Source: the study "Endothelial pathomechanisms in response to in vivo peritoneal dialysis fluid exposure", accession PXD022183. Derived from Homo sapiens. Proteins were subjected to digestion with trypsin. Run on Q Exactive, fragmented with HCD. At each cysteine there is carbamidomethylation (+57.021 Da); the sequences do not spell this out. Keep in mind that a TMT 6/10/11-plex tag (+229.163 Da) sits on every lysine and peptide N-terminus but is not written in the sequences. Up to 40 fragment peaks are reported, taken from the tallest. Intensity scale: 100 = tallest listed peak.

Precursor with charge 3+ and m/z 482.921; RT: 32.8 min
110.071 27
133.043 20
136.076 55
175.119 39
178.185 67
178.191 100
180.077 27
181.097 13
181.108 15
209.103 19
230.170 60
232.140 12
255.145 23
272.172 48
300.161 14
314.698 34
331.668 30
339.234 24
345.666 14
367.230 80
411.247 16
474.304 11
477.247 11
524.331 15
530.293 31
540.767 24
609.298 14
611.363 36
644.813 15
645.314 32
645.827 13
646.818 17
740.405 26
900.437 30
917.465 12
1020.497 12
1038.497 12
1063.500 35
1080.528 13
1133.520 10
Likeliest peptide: HYCESLRPR [0.99]
Formula: C59[13C]4H100N19[15N]O17S
Theoretical neutral mass: 1445.7401 Da
Explained intensity: 61%
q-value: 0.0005
Protein match: LIM and cysteine-rich domains protein 1 (LMCD1, Q9NZU5)
Protein positions: 299-307
Protein's organism: Homo sapiens
Order taken from the database: S5-R7
Fragment annotation: 110.071 is Imm-H, 133.043 is Imm-C(cam), 136.076 is Imm-Y, 175.119 is y1, 230.170 is cleaved tag, 255.145 is y2-NH3, 272.172 is y2, 314.698 is y5 2+, 339.234 is a1, 345.666 is b3 2+, 367.230 is b1, 411.247 is y3-NH3, 477.247 is prec-NH3 3+, 524.331 is y4-NH3, 530.293 is b2, 540.767 is y8 2+, 611.363 is y5-NH3, 740.405 is y6-NH3, 900.437 is y7-NH3, 917.465 is y7, 1063.500 is y8-NH3, 1080.528 is y8